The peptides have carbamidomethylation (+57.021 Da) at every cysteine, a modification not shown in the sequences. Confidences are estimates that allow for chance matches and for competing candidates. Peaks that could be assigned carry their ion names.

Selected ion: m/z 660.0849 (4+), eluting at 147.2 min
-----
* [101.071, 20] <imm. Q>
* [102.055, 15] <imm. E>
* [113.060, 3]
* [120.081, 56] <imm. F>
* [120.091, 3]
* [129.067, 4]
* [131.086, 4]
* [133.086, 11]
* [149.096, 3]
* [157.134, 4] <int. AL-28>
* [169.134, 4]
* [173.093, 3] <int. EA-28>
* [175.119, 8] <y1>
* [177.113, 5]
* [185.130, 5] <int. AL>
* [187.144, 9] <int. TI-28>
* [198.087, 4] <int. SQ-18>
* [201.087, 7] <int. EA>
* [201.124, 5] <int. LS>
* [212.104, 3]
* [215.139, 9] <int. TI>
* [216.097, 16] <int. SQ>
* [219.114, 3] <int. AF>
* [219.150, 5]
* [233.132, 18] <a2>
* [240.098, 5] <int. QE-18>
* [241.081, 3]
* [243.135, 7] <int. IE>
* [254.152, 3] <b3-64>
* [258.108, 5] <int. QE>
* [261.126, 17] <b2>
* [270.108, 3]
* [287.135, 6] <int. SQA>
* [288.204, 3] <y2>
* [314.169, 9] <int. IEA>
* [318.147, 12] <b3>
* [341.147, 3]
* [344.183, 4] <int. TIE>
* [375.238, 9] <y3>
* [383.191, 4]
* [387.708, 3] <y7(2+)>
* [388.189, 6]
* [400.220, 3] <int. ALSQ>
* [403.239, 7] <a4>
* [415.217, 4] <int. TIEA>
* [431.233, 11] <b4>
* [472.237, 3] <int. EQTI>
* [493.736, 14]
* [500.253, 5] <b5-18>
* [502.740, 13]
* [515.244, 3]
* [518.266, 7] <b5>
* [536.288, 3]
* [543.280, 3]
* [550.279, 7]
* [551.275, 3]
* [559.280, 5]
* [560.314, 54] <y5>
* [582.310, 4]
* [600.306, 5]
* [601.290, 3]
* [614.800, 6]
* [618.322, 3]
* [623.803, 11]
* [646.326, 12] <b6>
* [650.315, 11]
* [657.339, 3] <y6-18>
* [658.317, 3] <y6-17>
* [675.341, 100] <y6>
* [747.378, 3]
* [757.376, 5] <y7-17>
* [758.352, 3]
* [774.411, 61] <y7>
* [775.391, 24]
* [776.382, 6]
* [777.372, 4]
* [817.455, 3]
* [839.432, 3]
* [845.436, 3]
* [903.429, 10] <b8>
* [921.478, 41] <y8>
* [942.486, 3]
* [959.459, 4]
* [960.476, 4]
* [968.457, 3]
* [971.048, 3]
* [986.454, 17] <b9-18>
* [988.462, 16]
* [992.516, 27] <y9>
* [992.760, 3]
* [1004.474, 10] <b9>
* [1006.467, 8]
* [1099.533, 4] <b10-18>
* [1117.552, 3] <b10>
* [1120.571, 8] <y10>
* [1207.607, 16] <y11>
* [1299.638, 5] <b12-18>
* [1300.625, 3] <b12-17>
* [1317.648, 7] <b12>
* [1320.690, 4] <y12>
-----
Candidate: M[+15.9949]LGLSQEQTIEALSQAFVDGQSLR, probability 0.99
Calculated monoisotopic mass: 2636.3116 Da; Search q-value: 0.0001; Organism: Saccharomyces cerevisiae

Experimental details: The sample under study is from Saccharomyces cerevisiae. Sample details: material: mitochondria. Proteolysis: trypsin. The mass spectrometer was Orbitrap Exploris 480.